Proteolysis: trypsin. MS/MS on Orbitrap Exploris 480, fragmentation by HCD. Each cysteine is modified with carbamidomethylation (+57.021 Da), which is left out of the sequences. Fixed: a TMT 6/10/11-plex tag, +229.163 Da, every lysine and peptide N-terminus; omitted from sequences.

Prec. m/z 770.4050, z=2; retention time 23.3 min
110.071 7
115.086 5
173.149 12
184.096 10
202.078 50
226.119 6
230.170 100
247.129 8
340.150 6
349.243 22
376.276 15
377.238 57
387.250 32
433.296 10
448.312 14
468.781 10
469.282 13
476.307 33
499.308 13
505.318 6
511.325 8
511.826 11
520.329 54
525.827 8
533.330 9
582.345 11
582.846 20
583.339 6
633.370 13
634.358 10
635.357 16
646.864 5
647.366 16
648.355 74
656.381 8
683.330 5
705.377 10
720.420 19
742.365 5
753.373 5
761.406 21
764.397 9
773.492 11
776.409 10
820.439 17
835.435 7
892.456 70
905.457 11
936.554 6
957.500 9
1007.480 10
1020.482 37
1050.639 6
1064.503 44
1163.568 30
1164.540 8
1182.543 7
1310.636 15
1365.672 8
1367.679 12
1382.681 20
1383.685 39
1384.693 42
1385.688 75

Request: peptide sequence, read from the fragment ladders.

The precursor m/z of 770.4050 at charge 2+ translates to a neutral mass of 1538.795 Da.

y ladder as read from the C-terminus, with water plus a proton (19.018) as the base:
y1 376.276: +357.258 = K(+229.16)
y2 433.296: +57.020 = G
y3 520.329: +87.033 = S
y4 635.357: +115.028 = D
y5 764.397: +129.040 = E
y6 835.435: +71.038 = A
y7 892.456: +57.021 = G
y8 1007.480: +115.024 = D
y9 1064.503: +57.023 = G
y10 1163.568: +99.065 = V
Whole peptide (MH+) minus the last y ion: 376.23 = F with the terminal +229.16

Beginning at a proton (1.007), read the b ions from the N-terminus:
b1 377.238: +376.231 = F with the terminal +229.16
b2 476.307: +99.069 = V
b3 533.330: +57.023 = G
b4 648.355: +115.025 = D
b5 705.377: +57.022 = G
b6 776.409: +71.032 = A
b7 905.457: +129.048 = E
b8 1020.482: +115.025 = D
b10 1164.540: +144.058 = maybe G + S; order not shown
The whole peptide (MH+ - H2O) lies 357.25 above the last b ion, matching K(+229.16)

Match: FVGDGAEDSGK, calculated mass 1538.798 Da.

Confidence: secure
Peak labels: 376.276 -> y1 | 433.296 -> y2 | 520.329 -> y3 | 635.357 -> y4 | 764.397 -> y5 | 835.435 -> y6 | 892.456 -> y7 | 1007.480 -> y8 | 1064.503 -> y9 | 1163.568 -> y10 | 377.238 -> b1 | 476.307 -> b2 | 533.330 -> b3 | 648.355 -> b4 | 705.377 -> b5 | 776.409 -> b6 | 905.457 -> b7 | 1020.482 -> b8 | 1164.540 -> b10 | 349.243 -> a1 | 448.312 -> a2 | 761.406 -> p-18^2 | 230.170 -> cleaved tag